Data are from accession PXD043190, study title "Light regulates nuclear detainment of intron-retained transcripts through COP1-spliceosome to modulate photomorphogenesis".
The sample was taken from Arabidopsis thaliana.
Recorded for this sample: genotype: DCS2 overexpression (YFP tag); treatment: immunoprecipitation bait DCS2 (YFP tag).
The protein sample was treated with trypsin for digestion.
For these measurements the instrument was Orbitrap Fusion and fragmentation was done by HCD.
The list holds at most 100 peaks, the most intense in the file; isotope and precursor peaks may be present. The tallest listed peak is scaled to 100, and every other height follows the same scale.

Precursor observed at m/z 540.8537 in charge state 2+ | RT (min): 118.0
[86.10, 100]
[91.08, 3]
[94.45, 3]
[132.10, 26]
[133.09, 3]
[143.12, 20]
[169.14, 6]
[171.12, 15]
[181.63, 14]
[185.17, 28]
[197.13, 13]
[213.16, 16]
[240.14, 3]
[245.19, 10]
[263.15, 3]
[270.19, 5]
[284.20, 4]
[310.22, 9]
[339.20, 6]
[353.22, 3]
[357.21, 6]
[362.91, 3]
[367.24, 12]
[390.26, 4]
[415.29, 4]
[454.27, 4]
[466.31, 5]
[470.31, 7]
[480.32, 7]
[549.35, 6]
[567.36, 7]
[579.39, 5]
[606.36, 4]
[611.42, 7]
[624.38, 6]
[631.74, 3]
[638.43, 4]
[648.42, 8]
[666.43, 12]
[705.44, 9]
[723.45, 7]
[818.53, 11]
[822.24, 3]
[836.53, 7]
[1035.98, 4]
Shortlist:
* VIGSLPVIGLL | 0.99
Molecular formula: C52H93N11O13
Calculated mass: 1079.6954 Da
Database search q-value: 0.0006
Precursor neutral mass: 1079.693 Da
Peptide ends: one end was not made by the enzyme
Peak annotations: immonium L/I at 86.10, y1+ at 132.10, internal IG-CO at 143.12, internal PV-CO at 169.14, internal IG at 171.12, a2+ at 185.17, internal PV at 197.13, b2+ at 213.16, y2+ at 245.19, b3+ at 270.19, y3-H2O+ at 284.20, internal LPV at 310.22, b4-H2O+ at 339.20, b4+ at 357.21, internal PVIG at 367.24, y4+ at 415.29, b5+ at 470.31, internal PVIGL at 480.32, b6-H2O+ at 549.35, b6+ at 567.36, y6+ at 611.42, a7+ at 638.43, b7-H2O+ at 648.42, b7+ at 666.43, b9-H2O+ at 818.53, b9+ at 836.53